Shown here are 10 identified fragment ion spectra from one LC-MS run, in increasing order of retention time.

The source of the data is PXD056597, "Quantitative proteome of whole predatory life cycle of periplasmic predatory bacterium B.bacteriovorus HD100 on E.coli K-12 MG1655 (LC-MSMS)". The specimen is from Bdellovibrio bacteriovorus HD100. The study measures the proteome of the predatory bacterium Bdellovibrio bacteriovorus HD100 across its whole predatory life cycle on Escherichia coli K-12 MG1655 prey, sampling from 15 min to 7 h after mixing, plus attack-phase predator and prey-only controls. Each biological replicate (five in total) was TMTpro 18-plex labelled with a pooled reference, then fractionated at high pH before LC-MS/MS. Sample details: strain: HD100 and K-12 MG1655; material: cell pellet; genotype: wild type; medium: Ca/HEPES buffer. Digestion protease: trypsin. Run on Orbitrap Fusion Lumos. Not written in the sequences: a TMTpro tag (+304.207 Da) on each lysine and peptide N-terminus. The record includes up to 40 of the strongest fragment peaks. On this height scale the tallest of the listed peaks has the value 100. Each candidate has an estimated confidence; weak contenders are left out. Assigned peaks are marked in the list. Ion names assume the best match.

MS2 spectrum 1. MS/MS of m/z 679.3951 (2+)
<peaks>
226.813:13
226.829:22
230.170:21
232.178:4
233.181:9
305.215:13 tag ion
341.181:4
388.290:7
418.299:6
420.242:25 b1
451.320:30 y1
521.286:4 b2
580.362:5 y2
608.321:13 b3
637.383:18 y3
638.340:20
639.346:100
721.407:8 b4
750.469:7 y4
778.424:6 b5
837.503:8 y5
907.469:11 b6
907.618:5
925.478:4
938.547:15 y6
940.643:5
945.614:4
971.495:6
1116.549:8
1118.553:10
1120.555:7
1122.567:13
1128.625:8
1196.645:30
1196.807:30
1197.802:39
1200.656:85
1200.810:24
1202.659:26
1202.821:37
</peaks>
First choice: DTSLGEK (confident, 99%)
Theoretical neutral mass: 1356.7746 Da | Precursor error: +0.8 ppm | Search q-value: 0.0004 | Measured neutral mass: 1356.776 Da

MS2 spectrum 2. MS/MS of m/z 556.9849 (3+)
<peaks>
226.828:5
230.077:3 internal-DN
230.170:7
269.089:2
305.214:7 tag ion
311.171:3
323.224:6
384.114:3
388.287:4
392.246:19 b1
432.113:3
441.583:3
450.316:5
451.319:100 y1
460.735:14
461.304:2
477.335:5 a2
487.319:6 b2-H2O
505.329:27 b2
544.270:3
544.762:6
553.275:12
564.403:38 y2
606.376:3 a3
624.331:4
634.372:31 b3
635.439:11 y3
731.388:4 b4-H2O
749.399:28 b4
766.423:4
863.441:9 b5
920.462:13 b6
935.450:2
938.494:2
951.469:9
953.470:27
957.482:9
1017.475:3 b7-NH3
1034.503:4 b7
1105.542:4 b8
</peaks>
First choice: SLEDNGNAIK (confident, 99%)
Theoretical neutral mass: 1667.9339 Da | Precursor error: -0.6 ppm | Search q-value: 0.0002 | Measured neutral mass: 1667.933 Da

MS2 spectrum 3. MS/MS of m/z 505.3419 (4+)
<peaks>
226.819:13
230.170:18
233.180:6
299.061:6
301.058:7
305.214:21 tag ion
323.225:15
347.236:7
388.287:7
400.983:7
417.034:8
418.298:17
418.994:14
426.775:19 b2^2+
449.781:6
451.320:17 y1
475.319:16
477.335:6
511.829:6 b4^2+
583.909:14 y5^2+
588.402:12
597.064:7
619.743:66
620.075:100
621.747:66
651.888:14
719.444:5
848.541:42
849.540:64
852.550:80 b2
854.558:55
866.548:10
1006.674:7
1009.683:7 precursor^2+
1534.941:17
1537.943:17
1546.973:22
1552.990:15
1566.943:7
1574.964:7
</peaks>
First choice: KDGLLKK (fairly confident, 95%)
Theoretical neutral mass: 2017.3406 Da | Precursor error: -1.0 ppm | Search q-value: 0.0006 | Measured neutral mass: 2017.338 Da

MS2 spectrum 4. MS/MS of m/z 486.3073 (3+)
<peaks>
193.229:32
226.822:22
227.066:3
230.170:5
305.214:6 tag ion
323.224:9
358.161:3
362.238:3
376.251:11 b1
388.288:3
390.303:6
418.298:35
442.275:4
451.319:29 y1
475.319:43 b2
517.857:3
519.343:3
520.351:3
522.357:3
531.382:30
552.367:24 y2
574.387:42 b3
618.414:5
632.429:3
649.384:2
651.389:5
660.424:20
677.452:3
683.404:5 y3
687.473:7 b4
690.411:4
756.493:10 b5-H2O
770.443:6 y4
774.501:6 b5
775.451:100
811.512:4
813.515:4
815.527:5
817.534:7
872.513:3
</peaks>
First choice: AVVLSMTK (confident, 99%)
Theoretical neutral mass: 1455.8980 Da | Precursor error: +1.4 ppm | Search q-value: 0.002 | Measured neutral mass: 1455.900 Da

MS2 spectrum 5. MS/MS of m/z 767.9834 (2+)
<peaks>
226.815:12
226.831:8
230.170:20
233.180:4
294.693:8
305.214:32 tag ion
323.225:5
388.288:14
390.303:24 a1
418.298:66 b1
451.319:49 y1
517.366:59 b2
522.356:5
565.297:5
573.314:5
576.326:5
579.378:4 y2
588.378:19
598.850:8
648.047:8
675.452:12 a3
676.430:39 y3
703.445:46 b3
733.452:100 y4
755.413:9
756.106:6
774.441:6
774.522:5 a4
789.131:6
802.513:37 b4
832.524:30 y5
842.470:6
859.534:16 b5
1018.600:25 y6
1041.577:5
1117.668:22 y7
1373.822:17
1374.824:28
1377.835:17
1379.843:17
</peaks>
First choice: IVWVGPQK (confident, 99%)
Theoretical neutral mass: 1533.9528 Da | Precursor error: -0.4 ppm | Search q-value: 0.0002 | Measured neutral mass: 1533.952 Da

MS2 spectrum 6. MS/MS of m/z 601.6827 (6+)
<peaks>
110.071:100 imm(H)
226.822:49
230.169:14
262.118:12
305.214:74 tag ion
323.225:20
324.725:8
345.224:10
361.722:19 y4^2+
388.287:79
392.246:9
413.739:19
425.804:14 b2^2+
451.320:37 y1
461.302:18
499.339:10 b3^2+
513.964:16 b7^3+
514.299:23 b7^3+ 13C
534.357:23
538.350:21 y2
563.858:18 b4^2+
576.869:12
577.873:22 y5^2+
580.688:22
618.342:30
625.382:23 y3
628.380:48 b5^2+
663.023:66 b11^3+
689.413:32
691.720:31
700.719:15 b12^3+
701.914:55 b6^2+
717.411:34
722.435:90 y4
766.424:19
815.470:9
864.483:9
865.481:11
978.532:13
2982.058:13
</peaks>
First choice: LKFEEFHFENGLLTHKPSSK (confident, 99%)
Theoretical neutral mass: 3604.0560 Da | Precursor error: -0.9 ppm | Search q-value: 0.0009 | Measured neutral mass: 3604.053 Da

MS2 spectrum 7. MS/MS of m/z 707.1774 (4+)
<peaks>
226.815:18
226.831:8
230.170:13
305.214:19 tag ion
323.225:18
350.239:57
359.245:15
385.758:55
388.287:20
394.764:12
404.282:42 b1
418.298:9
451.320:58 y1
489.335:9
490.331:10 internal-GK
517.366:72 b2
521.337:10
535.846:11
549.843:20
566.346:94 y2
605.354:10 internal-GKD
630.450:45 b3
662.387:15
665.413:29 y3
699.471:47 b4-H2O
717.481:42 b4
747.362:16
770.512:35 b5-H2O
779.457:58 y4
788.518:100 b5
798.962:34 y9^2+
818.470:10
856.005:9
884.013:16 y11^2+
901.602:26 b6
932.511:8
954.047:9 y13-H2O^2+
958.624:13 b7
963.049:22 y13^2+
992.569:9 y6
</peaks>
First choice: VIISALGTGIGKDNVNVDK (confident, 99%)
Theoretical neutral mass: 2824.6844 Da | Precursor error: -1.4 ppm | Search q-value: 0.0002 | Measured neutral mass: 2824.680 Da

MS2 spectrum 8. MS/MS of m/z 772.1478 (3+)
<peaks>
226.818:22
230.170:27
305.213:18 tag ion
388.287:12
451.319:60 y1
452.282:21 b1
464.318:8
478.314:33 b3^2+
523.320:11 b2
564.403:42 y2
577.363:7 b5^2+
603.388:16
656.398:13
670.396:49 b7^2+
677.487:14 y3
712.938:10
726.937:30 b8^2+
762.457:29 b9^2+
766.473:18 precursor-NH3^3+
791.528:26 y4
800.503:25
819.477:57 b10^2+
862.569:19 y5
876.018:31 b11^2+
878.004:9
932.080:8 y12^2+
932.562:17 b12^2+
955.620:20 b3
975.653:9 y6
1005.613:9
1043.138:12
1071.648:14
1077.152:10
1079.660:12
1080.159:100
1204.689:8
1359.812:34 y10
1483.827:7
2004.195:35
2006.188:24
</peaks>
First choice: FAKPTGELANLLK (confident, 99%)
Theoretical neutral mass: 2313.4242 Da | Precursor error: -1.1 ppm | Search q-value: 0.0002 | Measured neutral mass: 2313.422 Da

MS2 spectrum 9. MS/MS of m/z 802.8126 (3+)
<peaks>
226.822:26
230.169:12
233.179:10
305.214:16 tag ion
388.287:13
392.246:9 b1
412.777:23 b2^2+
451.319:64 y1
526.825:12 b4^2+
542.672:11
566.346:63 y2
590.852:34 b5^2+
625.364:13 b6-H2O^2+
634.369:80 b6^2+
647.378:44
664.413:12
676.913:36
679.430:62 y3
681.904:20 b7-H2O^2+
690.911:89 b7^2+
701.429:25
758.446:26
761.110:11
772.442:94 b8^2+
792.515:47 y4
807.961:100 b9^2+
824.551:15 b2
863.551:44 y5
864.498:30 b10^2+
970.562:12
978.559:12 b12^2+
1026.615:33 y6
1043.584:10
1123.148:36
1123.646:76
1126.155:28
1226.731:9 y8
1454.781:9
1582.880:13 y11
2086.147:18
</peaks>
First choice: SKPMQSLYALLDK (confident, 99%)
Theoretical neutral mass: 2405.4174 Da | Precursor error: -0.6 ppm | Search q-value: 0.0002 | Measured neutral mass: 2405.416 Da

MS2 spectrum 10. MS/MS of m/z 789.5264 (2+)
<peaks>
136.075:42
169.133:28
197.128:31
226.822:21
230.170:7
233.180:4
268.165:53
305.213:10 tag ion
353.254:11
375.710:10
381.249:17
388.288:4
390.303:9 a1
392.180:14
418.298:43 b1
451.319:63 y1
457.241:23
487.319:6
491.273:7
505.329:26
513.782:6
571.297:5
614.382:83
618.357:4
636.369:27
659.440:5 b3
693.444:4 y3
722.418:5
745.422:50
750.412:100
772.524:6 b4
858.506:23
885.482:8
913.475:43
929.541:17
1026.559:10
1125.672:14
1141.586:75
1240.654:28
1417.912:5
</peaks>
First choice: ILQLLIEK (fairly confident, 90%)
Theoretical neutral mass: 1577.0413 Da | Precursor error: -1.9 ppm | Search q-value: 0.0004 | Measured neutral mass: 1577.038 Da
Likely interfering peptide: ISMNYLDVPVALMYK, 3+, precursor 789.11. Ions: b2 505.329; y2 614.382; b3 636.369; y3 745.422; b4 750.412; y4 858.506; b5 913.475; y5 929.541; b6 1026.559; y7 1125.672; b7 1141.586; b8 1240.654